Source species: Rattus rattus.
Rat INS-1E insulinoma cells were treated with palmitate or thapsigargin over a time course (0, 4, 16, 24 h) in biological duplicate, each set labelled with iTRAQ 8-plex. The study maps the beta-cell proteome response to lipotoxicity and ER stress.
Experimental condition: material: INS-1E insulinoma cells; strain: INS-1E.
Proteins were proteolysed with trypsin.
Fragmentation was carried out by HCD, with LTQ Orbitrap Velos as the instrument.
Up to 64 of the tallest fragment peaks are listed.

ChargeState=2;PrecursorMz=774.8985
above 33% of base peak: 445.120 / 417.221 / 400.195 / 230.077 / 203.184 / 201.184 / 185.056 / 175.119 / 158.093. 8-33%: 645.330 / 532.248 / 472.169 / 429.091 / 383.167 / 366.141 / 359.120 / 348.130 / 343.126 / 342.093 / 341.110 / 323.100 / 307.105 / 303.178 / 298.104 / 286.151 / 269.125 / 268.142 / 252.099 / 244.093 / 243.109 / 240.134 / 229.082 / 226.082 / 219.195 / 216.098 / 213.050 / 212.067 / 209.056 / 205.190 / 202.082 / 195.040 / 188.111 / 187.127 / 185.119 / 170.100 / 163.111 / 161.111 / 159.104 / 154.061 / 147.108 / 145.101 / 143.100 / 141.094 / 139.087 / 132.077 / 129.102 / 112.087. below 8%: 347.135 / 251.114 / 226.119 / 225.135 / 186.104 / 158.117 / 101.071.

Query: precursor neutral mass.
1547.782 Da, found by subtracting 1.00728 from the m/z and multiplying the difference by 2.

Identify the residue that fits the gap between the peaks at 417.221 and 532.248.
Taking the difference yields 115.027, in agreement with aspartate (D), residue mass 115.027.

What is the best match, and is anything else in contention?
  [Acetyl]-ADNEK[iTRAQ8plex]LDNQR | almost certain

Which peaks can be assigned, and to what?
175.12 (y1), 303.18 (y2), 417.22 (y3), 532.25 (y4), 645.33 (y5), 229.08 (b2), 343.13 (b3), 472.17 (b4), 158.09 (y1-17), 286.15 (y2-17), 400.20 (y3-17), 341.11 (DNE-18 internal), 359.12 (DNE internal), 101.07 (Q immonium), 112.09 (R-17 immonium)